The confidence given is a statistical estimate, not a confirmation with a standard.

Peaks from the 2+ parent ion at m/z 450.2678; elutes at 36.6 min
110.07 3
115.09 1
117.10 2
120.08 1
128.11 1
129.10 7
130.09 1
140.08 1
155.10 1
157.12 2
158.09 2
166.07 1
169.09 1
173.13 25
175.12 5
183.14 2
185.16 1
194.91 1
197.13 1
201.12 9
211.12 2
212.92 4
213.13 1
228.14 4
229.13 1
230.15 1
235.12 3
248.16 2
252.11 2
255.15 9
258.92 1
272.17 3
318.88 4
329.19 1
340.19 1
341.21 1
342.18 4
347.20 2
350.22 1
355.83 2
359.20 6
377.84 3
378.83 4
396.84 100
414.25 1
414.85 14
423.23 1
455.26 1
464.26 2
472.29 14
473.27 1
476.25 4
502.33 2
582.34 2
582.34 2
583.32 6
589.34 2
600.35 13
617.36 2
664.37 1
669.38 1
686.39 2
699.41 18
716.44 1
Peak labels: 175.12 -> y1 | 272.17 -> y2 | 359.20 -> y3 | 472.29 -> y4 | 600.35 -> y5 | 699.41 -> y6 | 201.12 -> b2 | 158.09 -> y1-17 | 255.15 -> y2-17 | 342.18 -> y3-17 | 455.26 -> y4-17 | 228.14 -> y4-17^2+ | 582.34 -> y5-18 | 583.32 -> y5-17 | 173.13 -> a2
Match: SIVQLSPR (0.99)
Modified residues: none
Formula: C39H70N12O12
Theoretical neutral mass: 898.5236 Da
Mass error: -2.9 ppm
Explained intensity: 37%
Bonds covered: 6 of 7
Protein match: Protein-tyrosine-phosphatase (Cgl0345, Q8NTG2)
Precursor neutral mass: 898.521 Da

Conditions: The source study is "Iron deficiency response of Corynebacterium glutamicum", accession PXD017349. The sample was taken from Corynebacterium glutamicum ATCC 13032. Experimental condition: strain: ATCC 13032; genotype: wild type; material: cells; medium: glucose minimal medium; time: late exponential phase; treatment: regular iron; dose: 36 µM iron. The protease here was trypsin. Measured on TripleTOF 6600.